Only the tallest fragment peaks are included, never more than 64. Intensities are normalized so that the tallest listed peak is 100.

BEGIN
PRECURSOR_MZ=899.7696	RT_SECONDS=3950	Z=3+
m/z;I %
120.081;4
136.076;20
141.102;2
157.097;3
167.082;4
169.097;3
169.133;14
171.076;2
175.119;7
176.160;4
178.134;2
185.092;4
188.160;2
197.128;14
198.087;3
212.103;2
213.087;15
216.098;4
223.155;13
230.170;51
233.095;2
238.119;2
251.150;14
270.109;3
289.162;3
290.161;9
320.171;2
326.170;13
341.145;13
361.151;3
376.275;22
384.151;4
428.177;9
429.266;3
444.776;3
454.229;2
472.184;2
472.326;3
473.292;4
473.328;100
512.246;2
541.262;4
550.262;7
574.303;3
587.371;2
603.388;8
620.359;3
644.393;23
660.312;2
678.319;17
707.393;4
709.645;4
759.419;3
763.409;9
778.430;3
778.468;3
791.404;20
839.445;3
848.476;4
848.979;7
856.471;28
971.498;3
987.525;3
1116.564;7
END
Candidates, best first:
- HISPDQLPVEYGGTMTDPDGNPK(tmt), probability 99%
Molecular formula: C114[13C]4H182N29[15N]O40S
Calculated monoisotopic mass: 2696.2955 Da
Precursor mass error: -3.2 ppm
Bonds covered: 13 of 22
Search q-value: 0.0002
Stretches of unproven order: H1-I2, S3-D5, P8-V9, Y11-T16
Interpreted peaks:
136.08  immonium Y
157.10  int. SP-CO
167.08  int. SP-H2O
169.13  int. PV-CO
185.09  int. SP
197.13  int. PV
198.09  int. GGT-H2O
212.10  int. NP
213.09  int. PD
216.10  int. GGT
223.16  a2
230.17  cleaved tag
233.10  int. TM
251.15  b2
270.11  int. PDG
320.17  b3-H2O
326.17  int. PVE
341.15  int. PDQ
376.28  y1
384.15  int. PDGN
428.18  int. SPDQ
454.23  int. PDQL
473.33  y2
550.26  b5
587.37  y3
644.39  y4
660.31  b6-H2O
678.32  b6
759.42  y5
763.41  a7
791.40  b7
839.45  y6-NH3
856.47  y6
971.50  y7
987.53  b9
1116.56  b10

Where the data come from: The sample comes from Mus musculus. Sample conditions: material: liver. Cleaved with trypsin. Instrument | Q Exactive HF.